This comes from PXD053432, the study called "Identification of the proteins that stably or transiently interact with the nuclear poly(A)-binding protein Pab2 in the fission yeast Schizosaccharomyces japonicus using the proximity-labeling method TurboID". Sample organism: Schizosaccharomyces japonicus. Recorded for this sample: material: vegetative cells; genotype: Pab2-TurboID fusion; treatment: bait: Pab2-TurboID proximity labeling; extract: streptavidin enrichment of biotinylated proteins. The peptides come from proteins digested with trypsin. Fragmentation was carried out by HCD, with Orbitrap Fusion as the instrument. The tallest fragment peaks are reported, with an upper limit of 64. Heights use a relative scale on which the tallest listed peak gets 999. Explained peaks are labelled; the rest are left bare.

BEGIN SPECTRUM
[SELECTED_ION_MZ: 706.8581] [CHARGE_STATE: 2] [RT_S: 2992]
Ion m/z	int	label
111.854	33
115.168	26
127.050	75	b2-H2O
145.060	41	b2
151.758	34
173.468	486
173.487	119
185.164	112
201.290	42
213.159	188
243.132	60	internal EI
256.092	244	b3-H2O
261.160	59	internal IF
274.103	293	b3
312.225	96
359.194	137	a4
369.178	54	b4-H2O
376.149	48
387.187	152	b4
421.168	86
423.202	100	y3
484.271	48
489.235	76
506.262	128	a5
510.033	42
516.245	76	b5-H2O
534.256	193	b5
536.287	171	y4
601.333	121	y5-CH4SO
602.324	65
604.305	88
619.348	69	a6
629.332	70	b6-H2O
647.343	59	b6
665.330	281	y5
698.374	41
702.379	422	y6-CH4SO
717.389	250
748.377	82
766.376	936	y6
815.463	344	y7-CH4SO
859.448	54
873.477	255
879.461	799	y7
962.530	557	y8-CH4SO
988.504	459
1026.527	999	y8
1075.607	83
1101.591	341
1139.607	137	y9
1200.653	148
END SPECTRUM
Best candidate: GSEIFITELTM(ox)R (prob. 99%)
Chemical formula: C61H101N15O21S | Theoretical neutral mass: 1411.7017 Da | Precursor error: -0.0 ppm | Share of listed intensity explained: 67% | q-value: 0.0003 | Species: Schizosaccharomyces japonicus | Observed mass: 1411.702 Da
Likely also present: VLVLDGVIQATER, 2+, precursor 706.91. Ions: b2 (213.159), y5 (604.305), y6 (717.389), y8 (873.477), y9 (988.504), y10 (1101.591), y11 (1200.653)